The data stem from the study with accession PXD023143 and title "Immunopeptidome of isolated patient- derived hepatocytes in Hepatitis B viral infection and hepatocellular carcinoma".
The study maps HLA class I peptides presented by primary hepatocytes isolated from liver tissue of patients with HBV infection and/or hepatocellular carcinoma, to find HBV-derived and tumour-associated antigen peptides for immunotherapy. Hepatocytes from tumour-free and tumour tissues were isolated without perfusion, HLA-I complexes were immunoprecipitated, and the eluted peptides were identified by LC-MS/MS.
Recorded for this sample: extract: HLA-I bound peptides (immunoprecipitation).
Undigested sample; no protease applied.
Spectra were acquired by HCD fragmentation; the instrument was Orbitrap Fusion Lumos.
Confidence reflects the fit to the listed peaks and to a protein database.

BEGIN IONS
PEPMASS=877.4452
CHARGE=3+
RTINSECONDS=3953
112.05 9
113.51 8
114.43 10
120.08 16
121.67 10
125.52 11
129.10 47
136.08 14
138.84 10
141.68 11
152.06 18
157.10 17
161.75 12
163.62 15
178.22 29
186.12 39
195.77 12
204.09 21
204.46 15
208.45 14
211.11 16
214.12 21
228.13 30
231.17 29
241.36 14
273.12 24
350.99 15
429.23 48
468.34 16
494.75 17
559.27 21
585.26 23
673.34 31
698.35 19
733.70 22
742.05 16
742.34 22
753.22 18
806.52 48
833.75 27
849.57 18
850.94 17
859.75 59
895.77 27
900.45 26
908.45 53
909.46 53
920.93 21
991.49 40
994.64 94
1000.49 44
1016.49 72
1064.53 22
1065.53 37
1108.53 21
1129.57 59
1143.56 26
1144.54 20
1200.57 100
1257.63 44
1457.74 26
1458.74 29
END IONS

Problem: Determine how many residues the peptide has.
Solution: It contains 24 residues.

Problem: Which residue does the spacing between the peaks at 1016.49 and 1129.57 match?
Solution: A residue mass of 113.08, that of leucine or isoleucine (L/I), matches the observed gap of 113.08.

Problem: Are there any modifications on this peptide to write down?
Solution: The answer is no.

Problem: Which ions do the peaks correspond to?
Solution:
231.17: y2 +VL
228.13: b2 +LN
698.35: b6
1016.49: b9 +NGF
1129.57: b10 +I
1257.63: b11 +Q
1457.74: b13 +SL
850.94: b15++ +KD
908.45: b16++ +D
1000.49: b18++ +PS
1064.53: b19++ +Q
1143.56: b21++ +SA
1200.57: b22++ +N
211.11: b2-NH3
991.49: b18-H2O++
273.12: internal-SAN
585.26: internal-PSQSAN
120.08: Imm-F
1458.74: b13 isotope

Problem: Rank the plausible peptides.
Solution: LNADQRNGFIQSLKDDPSQSANVL
P(correct): 0.99

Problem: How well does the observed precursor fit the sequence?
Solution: m/z calculated: 877.4438. Resulting error: +1.6 ppm.

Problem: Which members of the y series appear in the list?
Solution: y2.

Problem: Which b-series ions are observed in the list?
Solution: b2, b6, b9, b10, b11, b13, b15, b16, b18, b19, b21 and b22.